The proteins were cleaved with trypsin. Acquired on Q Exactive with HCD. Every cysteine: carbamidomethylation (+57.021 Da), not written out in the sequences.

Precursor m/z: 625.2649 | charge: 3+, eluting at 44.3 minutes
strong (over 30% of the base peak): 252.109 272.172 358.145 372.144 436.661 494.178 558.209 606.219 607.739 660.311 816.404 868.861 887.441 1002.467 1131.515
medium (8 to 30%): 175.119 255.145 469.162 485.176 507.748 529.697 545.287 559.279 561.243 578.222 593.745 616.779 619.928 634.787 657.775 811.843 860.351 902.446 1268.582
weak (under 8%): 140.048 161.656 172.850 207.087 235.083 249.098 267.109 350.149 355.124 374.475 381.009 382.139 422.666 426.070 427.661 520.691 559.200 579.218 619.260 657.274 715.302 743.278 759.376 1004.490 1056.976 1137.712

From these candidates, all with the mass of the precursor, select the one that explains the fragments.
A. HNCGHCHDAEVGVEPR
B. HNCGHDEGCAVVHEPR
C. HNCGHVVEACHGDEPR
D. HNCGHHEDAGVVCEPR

D; HNCGHHEDAGVVCEPR. Matched b and y ion counts: 10 for A, 10 for B, 10 for C and 25 for D.

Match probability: 99%
Fragment annotation: {"175.12": "y1+", "235.08": "b4++", "249.10": "internal-HE-H2O", "252.11": "b2+", "255.15": "y2-NH3+", "267.11": "internal-HE", "272.17": "y2+", "372.14": "b6++", "427.66": "b7-H2O++", "436.66": "b7++", "469.16": "b4+", "485.18": "b8-H2O++", "494.18": "b8++", "520.69": "b9-H2O++", "529.70": "b9++", "558.21": "b10++", "561.24": "y4+", "578.22": "a5+", "606.22": "b5+", "607.74": "b11++", "619.26": "precursor-H2O+++", "634.79": "y11++", "657.27": "b12++", "657.78": "b12++ iso1", "660.31": "y5+", "743.28": "b6+", "759.38": "y6+", "811.84": "y14++", "816.40": "y7+", "860.35": "y15-NH3++", "868.86": "y15++", "887.44": "y8+", "1002.47": "y9+", "1131.52": "y10+", "1268.58": "y11+"}